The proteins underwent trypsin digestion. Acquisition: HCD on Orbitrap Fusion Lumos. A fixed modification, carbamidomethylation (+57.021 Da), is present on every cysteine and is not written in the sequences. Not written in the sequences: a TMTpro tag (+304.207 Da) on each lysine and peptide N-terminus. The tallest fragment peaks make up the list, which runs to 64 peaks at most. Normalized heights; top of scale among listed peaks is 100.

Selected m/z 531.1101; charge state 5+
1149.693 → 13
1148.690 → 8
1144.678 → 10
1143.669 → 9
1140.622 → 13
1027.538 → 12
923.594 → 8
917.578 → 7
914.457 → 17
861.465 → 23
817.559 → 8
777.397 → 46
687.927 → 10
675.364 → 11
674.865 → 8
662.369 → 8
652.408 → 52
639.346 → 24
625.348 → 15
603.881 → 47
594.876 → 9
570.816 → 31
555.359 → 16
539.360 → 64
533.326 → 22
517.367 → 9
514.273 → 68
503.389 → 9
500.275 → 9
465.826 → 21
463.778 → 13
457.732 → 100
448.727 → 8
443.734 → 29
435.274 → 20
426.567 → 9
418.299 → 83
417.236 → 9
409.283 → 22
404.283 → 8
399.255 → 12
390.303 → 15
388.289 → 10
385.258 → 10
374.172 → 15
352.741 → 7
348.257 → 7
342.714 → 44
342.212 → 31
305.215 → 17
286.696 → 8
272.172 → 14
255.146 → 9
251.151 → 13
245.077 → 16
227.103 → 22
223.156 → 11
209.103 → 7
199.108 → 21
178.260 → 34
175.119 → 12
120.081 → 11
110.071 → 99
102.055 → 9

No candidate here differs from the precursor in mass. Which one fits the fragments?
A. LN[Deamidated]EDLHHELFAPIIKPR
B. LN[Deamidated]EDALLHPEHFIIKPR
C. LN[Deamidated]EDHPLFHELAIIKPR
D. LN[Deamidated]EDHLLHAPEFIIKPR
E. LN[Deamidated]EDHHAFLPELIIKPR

LN[Deamidated]EDHLLHAPEFIIKPR, labeled D. Count the b and y ions that match: 12 for A, 11 for B, 12 for C, 24 for D and 12 for E.

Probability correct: 0.99
Ions assigned: 175.12 [y1+]; 272.17 [y2+]; 352.74 [y3++]; 817.56 [y4+]; 409.28 [y4++]; 465.83 [y5++]; 539.36 [y6++]; 603.88 [y7++]; 652.41 [y8++]; 435.27 [y8+++]; 687.93 [y9++]; 418.30 [b1+]; 533.33 [b2+]; 662.37 [b3+]; 777.40 [b4+]; 914.46 [b5+]; 457.73 [b5++]; 1027.54 [b6+]; 514.27 [b6++]; 1140.62 [b7+]; 570.82 [b7++]; 639.35 [b8++]; 426.57 [b8+++]; 674.87 [b9++]; 255.15 [y2-NH3+]; 594.88 [y7-H2O++]; 448.73 [b5-H2O++]; 390.30 [a1+]; 199.11 [int. PE-CO]; 209.10 [int. HA]; 223.16 [int. HL-CO]; 227.10 [int. PE]; 245.08 [int. N[Deamidated]E]; 251.15 [int. HL]; 374.17 [int. PEF]; 102.06 [immonium E]; 110.07 [immonium H]; 120.08 [immonium F]; 305.22 [tag ion]; 675.36 [b9++ isotope]